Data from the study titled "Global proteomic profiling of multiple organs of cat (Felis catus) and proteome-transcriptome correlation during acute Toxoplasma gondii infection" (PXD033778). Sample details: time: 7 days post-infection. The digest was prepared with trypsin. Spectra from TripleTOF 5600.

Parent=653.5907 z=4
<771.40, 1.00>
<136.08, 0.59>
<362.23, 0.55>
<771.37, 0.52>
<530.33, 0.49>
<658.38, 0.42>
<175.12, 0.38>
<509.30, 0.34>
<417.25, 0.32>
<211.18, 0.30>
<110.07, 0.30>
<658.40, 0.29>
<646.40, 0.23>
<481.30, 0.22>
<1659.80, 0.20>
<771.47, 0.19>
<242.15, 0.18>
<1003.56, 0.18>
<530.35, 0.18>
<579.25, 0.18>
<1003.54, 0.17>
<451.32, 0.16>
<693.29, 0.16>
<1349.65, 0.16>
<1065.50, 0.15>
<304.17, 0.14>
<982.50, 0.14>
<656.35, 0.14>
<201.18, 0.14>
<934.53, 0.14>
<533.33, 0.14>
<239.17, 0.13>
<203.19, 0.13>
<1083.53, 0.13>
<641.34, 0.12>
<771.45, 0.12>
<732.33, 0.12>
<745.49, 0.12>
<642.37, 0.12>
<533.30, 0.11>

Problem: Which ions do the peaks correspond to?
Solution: 110.07: immonium H, 136.08: immonium Y, 175.12: y1, 242.15: int LQ, 362.23: b1, 417.25: y3, 481.30: a2, 509.30: b2, 530.33: y4, 579.25: int PNTHE, 658.38: y5, 693.29: int PNTHEN, 771.40: b4, 771.47: y6, 934.53: y7, 982.50: b6, 1083.53: b7, 1349.65: b9, 1659.80: b12-H2O

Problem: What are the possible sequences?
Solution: [+304.2054]-GFFDPNTHENLTYLQLLER (confidence 0.99)

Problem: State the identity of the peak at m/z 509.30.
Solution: It is b2 at m/z 509.30: the first 2 residues (GF), charge 1+.